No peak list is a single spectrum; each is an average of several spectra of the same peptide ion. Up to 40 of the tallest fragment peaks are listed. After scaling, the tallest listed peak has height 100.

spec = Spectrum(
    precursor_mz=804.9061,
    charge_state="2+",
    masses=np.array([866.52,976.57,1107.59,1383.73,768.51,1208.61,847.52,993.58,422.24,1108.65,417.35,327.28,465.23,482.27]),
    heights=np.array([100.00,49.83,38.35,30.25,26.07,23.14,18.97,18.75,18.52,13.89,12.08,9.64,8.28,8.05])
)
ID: LLSSTNQPSFLC[Carbamidomethyl]NK, highly likely, 90%
Mods: carbamidomethylation on C12; Chemical formula: C69H113N19O23S; Residues the ladder does not order: L1-S4, Q7-P8, S9-K14
Fragment annotation: 768.51: y_6 | 847.52: y_7-H2O | 976.57: y_8-NH3 | 993.58: y_8 | 1107.59: y_9 | 1108.65: y_9 M+1 | 1208.61: y_10

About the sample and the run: The biological material was derived from Zea mays. Fragmentation = HCD. The fragment scans are low resolution (about ±0.5 m/z).